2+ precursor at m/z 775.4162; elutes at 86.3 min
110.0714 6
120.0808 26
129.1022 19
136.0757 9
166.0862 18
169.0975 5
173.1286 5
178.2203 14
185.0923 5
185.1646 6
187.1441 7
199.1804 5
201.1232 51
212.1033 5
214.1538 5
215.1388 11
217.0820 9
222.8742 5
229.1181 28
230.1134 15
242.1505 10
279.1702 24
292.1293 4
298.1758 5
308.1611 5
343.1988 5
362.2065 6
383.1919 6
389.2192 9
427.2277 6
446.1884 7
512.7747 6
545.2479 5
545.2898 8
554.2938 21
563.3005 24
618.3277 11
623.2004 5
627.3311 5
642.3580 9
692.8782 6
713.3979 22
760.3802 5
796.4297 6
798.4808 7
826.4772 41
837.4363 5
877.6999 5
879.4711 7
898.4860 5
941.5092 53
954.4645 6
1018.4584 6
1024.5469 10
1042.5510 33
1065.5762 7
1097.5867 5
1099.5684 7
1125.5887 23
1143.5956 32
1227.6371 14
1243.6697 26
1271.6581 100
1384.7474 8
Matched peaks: y1+ (166.0862), y2+ (279.1702), y7+ (837.4363), b2+ (229.1181), b6+ (642.3580), b7+ (713.3979), b8+ (826.4772), b9+ (941.5092), b10+ (1042.5510), b11+ (1143.5956), b12+ (1271.6581), b13+ (1384.7474), b13++ (692.8782), y3-H2O+ (389.2192), b10-H2O+ (1024.5469), b10-H2O++ (512.7747), b11-H2O+ (1125.5887), b11-H2O++ (563.3005), b12-H2O++ (627.3311), a2+ (201.1232), a8+ (798.4808), a12+ (1243.6697), TQ-H2O internal (212.1033), QL-CO internal (214.1538), DT internal (217.0820), TQ internal (230.1134), QL internal (242.1505), TQL internal (343.1988), DTTQ internal (446.1884), imm F (120.0808)
Peptide candidates:
1. DLSGLRAIDTTQLF | confident, 99%
Modified residues: none
Elemental formula: C68H112N18O23
Error: +2.0 ppm
Intensity explained: 71%
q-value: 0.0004
Protein match: Phosphoenolpyruvate carboxykinase [GTP], mitochondrial (PCK2, Q16822)
Protein positions: 583-596
Observed mass: 1548.818 Da
Residues whose order the peaks leave open: D1-L2, S3-R6

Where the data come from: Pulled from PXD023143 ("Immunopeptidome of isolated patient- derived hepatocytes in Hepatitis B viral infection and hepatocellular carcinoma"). Biological source: Homo sapiens. The sample: extract: HLA-I bound peptides (immunoprecipitation). Protease: none. The instrument was Orbitrap Fusion Lumos, and the fragmentation method was HCD.